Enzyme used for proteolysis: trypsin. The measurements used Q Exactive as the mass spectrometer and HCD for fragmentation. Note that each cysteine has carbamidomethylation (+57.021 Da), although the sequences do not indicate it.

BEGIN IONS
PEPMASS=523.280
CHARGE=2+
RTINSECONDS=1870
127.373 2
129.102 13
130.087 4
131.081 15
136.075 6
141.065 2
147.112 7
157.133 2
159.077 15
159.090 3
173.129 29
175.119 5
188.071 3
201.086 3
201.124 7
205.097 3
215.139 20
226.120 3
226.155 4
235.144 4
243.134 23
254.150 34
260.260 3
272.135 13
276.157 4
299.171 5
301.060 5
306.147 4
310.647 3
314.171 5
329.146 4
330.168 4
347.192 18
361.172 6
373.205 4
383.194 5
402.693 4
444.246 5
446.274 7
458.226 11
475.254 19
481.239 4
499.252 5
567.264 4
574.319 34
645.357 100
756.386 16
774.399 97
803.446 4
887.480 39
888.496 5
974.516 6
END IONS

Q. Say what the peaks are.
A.
| m/z | ion |
|---|---|
| 129.102 | y1-H2O |
| 130.087 | y1-NH3 |
| 131.081 | a2 |
| 141.065 | b2-H2O |
| 147.112 | y1 |
| 159.077 | b2 |
| 173.129 | int. SL-CO |
| 201.086 | int. EA |
| 201.124 | int. SL |
| 215.139 | int. LE-CO |
| 243.134 | int. LE |
| 254.150 | b3-H2O |
| 276.157 | y2 |
| 299.171 | int. AVQ |
| 314.171 | int. LEA |
| 329.146 | int. QAE |
| 330.168 | y3-NH3 |
| 347.192 | y3 |
| 383.194 | b4-H2O |
| 444.246 | y8^2 |
| 458.226 | y4-NH3 |
| 475.254 | y4 |
| 574.319 | y5 |
| 645.357 | y6 |
| 756.386 | y7-H2O |
| 774.399 | y7 |
| 887.480 | y8 |
| 974.516 | y9 |

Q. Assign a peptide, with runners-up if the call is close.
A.
#1 ASLEAVQAEK | very strong

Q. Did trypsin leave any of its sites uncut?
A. Missed sites: 0.

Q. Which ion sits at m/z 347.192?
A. Ion: y3. m/z: 347.192. Corresponds to the last 3 residues (AEK), charge 1+.

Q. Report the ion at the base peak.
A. Peak at m/z 645.357, assigned y6: the last 6 residues (AVQAEK), charge 1+.

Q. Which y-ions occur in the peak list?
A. y1, y2, y3, y4, y5, y6, y7, y8 and y9.